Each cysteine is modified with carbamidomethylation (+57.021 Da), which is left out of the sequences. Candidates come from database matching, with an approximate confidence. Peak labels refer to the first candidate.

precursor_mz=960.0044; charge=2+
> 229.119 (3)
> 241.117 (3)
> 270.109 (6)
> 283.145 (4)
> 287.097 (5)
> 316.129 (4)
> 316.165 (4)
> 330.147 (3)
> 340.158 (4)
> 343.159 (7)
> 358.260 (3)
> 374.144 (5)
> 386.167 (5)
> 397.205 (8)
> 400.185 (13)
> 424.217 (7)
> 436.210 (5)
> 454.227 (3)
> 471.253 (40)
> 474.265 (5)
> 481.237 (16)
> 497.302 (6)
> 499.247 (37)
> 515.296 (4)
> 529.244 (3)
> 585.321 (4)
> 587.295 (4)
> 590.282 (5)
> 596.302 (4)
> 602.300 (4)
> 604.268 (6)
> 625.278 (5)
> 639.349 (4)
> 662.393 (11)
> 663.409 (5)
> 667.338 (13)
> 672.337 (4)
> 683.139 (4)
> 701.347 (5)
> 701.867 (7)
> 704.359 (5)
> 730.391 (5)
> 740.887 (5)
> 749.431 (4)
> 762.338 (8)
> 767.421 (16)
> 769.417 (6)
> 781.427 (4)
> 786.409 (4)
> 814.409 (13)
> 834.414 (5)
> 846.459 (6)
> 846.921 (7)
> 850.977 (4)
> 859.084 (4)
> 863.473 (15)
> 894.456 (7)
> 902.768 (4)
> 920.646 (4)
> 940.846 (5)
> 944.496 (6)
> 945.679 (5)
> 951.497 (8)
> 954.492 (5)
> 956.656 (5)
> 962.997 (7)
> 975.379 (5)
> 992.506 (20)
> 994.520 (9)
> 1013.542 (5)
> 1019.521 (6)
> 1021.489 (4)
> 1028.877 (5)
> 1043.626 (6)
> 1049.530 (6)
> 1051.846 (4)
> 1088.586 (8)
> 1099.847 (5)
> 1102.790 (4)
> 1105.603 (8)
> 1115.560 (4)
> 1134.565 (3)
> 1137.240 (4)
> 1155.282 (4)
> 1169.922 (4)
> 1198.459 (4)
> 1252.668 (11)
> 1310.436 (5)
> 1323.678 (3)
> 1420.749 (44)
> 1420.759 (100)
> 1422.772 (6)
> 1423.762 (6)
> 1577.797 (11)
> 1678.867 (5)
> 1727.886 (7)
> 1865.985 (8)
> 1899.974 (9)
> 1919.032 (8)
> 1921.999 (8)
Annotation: y13 1420.759, a6 471.253, b6 499.247, y9 992.506, y14++ 767.421, b6-H2O 481.237, y8 863.473, b8 667.338, b9 814.409, y6 662.393, y11 1252.668, y10-NH3 1088.586, prec-NH3++ 951.497, y10 1105.603, y13-H2O++ 701.867, b18-NH3 1727.886, y8-NH3 846.459, b5 386.167, b7 596.302, int PAFLEN 672.337, y7 749.431, a8 639.349, int PAF 316.165, a9 786.409
Top candidate: DGVGGLPAFLENSFIGVAR
Match confidence: 99%
Theoretical neutral mass: 1917.9949 Da; Mass error: -0.3 ppm; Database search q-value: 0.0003; Protein's organism: Mus musculus; Precursor neutral mass: 1917.994 Da; Order not shown by the fragments: D1-G5, F14-R19

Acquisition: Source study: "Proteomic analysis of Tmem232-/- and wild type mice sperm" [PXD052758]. Source species: Mus musculus. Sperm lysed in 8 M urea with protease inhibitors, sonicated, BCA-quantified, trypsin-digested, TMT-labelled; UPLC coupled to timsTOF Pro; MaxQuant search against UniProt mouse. Sample details: material: sperm from caudal epididymis; time: 8 weeks old; multiplexed genotypes: Tmem232 knockout and wild type. Digestion was done with trypsin. The mass spectrometer was timsTOF Pro. Processing: isotope clusters collapsed and converted to charge 1; other peaks left as measured.